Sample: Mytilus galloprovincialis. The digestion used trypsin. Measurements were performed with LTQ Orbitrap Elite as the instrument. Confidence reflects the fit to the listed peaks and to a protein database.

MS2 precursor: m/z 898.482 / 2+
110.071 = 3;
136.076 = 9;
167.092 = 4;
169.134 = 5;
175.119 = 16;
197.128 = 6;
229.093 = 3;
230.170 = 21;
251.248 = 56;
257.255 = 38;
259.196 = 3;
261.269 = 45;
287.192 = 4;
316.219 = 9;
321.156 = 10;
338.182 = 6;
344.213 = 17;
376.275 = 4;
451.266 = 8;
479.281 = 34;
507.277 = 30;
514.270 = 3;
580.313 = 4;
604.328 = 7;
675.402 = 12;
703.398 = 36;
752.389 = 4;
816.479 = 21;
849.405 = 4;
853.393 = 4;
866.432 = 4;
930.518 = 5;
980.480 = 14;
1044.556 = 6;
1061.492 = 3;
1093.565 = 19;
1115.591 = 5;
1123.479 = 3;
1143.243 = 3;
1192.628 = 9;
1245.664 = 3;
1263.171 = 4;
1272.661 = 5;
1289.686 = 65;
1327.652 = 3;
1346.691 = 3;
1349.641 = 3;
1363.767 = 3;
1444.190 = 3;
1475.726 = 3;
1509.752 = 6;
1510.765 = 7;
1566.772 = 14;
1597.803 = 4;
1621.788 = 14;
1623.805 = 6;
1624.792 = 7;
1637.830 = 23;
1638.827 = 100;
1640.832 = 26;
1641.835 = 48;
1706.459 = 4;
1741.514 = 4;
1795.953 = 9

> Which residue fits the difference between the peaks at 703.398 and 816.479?
The gap amounts to 113.081; the matching residue is leucine or isoleucine (L/I) at residue mass 113.084.

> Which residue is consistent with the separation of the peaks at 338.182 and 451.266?
The observed gap, 113.084, agrees with the residue mass of leucine or isoleucine (L/I), 113.084.

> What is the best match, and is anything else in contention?
- [+229.1629]-GGYPVLNNATEIYR [firm, 99%]

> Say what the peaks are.
Imm-Y 136.08; int PV-CO 169.13; y1 175.12; int PV 197.13; int NN 229.09; whole tag 230.17; a1 259.20; b1 287.19; a2 316.22; y2-NH3 321.16; y2 338.18; b2 344.21; y3 451.27; a3 479.28; b3 507.28; y4 580.31; b4 604.33; a5 675.40; b5 703.40; y6 752.39; b6 816.48; y7-NH3 849.41; y7 866.43; b7 930.52; y8 980.48; b8 1044.56; y9 1093.57; b9 1115.59; y10 1192.63; y11-NH3 1272.66; y11 1289.69; y13 1509.75; y13 13C 1510.77; precursor 1795.95